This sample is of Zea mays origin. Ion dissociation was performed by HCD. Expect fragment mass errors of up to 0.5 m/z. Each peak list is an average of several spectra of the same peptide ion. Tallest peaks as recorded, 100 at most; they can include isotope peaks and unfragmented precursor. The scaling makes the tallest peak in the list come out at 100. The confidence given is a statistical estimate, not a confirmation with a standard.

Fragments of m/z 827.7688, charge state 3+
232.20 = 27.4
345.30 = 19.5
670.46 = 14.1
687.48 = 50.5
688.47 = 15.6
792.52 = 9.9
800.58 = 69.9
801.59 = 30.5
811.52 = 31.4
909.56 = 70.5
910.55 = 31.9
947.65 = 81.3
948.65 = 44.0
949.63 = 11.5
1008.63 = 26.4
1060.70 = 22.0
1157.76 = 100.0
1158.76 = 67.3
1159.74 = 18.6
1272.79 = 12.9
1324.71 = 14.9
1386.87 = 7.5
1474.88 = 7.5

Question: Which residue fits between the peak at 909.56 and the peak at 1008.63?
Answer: For a gap of 99.07, the match is valine (V), with residue mass 99.07.

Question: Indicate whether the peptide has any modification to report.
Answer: Modifications to report: none.

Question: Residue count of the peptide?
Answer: 23 residues.

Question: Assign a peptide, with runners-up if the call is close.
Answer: MNAHLTAAVVSNDPLFLQDVLGR [99%]

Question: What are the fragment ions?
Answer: 232.20 is y2, 345.30 is y3, 670.46 is y6-NH3, 687.48 is y6, 688.47 is y6 13C, 792.52 is b8-H2O, 800.58 is y7, 801.59 is y7 13C, 909.56 is b9, 910.55 is b9 13C, 947.65 is y8, 948.65 is y8 13C, 1008.63 is b10, 1060.70 is y9, 1157.76 is y10, 1158.76 is y10 13C, 1272.79 is y11, 1324.71 is b13, 1386.87 is y12

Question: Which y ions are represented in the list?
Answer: y2, y3, y6, y7, y8, y9, y10, y11 and y12.

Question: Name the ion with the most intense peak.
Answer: At m/z 1157.76 the ion is y10, which denotes the last 10 residues (PLFLQDVLGR), charge 1+.

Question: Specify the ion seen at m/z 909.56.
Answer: The ion at m/z 909.56 is b9, corresponding to the first 9 residues (MNAHLTAAV), charge 1+.

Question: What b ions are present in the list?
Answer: b9, b10 and b13.